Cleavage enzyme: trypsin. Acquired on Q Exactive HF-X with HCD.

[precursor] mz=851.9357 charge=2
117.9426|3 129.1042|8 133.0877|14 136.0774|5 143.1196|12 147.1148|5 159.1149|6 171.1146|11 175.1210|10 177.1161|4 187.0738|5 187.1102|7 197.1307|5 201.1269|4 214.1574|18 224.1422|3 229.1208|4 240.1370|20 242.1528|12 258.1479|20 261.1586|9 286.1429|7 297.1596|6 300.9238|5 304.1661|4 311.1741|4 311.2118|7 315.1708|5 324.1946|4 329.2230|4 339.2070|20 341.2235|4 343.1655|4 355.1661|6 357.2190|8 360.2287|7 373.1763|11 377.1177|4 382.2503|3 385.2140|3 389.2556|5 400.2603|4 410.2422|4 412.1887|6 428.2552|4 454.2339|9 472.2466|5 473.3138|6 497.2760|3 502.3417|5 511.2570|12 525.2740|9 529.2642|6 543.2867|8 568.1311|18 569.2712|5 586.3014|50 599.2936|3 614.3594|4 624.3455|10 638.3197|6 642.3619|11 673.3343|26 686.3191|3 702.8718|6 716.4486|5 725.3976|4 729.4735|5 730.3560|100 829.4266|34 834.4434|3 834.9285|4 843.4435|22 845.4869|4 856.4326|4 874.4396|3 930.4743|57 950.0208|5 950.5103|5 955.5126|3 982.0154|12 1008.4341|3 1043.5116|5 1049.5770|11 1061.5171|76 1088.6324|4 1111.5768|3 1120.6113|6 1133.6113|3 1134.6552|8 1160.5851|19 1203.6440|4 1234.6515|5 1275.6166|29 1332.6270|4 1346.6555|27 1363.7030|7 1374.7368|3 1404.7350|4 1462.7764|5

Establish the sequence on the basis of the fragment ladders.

A precursor at m/z 851.9357 with charge 2+ means a neutral mass of 1701.857 Da.

In the y series, reading runs from the C-terminus and begins at water plus a proton (19.018):
y1 175.1210: +156.1032 = R
y2 304.1661: +129.0451 = E
y ion 586.3014: +282.1353 = an unread stretch
y ion 673.3343: +87.0329 = S
y ion 730.3560: +57.0217 = G
y ion 829.4266: +99.0706 = V
y ion 930.4743: +101.0477 = T
y ion 1061.5171: +131.0428 = M
y ion 1160.5851: +99.0680 = V
y ion 1275.6166: +115.0315 = D
y ion 1346.6555: +71.0389 = A
Taking the last y ion from MH+ leaves 356.21 = an unread stretch

From the N-terminus, the b series, with one proton (1.007) as its origin:
b2 171.1146: +170.1073 = a gap, perhaps A + V, or G + L/I
b3 258.1479: +87.0333 = S
b4 357.2190: +99.0711 = V
b5 428.2552: +71.0362 = A
b6 543.2867: +115.0315 = D
b ion 874.4396: +331.1529 = an unread stretch

These steps get as far as (170.1073 Da)SVADVMTVGS(282.1353 Da)ER, leaving the gaps open.

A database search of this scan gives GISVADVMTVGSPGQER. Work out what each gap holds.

170.1073 Da is GI, whose residues add up to 170.106.
282.1353 Da is PGQ, whose residues add up to 282.133.
Total: 1701.836 Da calculated, 1701.857 Da from the precursor.

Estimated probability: 0.99
Peak annotations:
143.1196 → a2
159.1149 → internal SV-CO
171.1146 → b2
175.1210 → y1
187.0738 → internal AD
187.1102 → internal SV
201.1269 → internal IS
240.1370 → b3-H2O
258.1479 → b3
286.1429 → internal VAD
304.1661 → y2
329.2230 → a4
339.2070 → b4-H2O
357.2190 → b4
373.1763 → internal SVAD
385.2140 → internal VADV
400.2603 → a5
410.2422 → b5-H2O
412.1887 → internal PGQE
428.2552 → b5
525.2740 → b6-H2O
543.2867 → b6
569.2712 → y5-NH3
586.3014 → y5
624.3455 → b7-H2O
673.3343 → y6
730.3560 → y7
829.4266 → y8
856.4326 → b9-H2O
874.4396 → b9
930.4743 → y9
1043.5116 → y10-H2O
1061.5171 → y10
1160.5851 → y11
1275.6166 → y12
1346.6555 → y13
Likely co-fragmented peptide: QIVENAGFEGSVIVNK (2+, m/z 852.46): y1 147.1148, b2 242.1528, y2 261.1586, b3 341.2235, y3 360.2287, y4 473.3138, y8 845.4869, y10 1049.5770, y11 1120.6113, y12 1234.6515, y13 1363.7030, y14 1462.7764